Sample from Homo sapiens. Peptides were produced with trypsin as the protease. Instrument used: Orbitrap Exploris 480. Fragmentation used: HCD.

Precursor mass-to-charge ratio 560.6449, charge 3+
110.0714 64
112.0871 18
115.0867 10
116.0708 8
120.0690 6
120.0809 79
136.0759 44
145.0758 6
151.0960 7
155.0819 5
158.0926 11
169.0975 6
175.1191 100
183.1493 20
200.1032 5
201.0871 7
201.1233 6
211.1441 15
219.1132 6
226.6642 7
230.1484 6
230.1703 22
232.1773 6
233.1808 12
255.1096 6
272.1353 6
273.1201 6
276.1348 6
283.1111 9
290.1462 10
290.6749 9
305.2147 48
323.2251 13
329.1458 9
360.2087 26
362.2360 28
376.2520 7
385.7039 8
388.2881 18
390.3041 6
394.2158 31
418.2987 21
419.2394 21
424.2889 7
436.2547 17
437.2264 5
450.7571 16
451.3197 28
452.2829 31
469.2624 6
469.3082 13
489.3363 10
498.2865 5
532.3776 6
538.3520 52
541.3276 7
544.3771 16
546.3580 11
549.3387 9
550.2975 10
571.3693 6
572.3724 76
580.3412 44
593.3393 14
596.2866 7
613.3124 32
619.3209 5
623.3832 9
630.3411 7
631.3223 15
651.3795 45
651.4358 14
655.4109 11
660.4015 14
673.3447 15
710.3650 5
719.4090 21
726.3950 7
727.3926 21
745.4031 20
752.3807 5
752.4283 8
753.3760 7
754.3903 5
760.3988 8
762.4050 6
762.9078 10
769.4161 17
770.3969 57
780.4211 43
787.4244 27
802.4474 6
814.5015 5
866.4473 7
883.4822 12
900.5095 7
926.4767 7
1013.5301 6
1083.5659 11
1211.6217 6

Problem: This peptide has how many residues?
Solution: Number of residues: 11.

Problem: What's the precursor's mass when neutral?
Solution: It is 1678.913 Da, since (m/z − 1.00728) × 3 gives that value.

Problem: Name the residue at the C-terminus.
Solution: It is arginine (R).

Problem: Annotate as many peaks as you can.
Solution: y1 = 175.1191, y2 = 290.1462, y6 = 787.4244, y6^2 = 394.2158, y7 = 900.5095, y7^2 = 450.7571, b1 = 452.2829, b2 = 580.3412, b3 = 651.3795, b4 = 780.4211, y1-NH3 = 158.0926, y2-H2O = 272.1353, y2-NH3 = 273.1201, y5-NH3 = 673.3447, y6-H2O = 769.4161, y6-NH3 = 770.3969, y6-NH3^2 = 385.7039, y7-NH3 = 883.4822, y9-NH3 = 1083.5659, y10-NH3 = 1211.6217, b4-H2O = 762.4050, a1 = 424.2889, a3 = 623.3832, a4 = 752.4283, int QAE = 329.1458, int PLMR = 498.2865, int PLMRD = 613.3124, immonium R-NH3 = 112.0871, immonium F = 120.0809, tag ion = 305.2147

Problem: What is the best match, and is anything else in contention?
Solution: (+304.21)-FQAEIPLMRDR
Assignment confidence: 0.99
Not ruled out: none close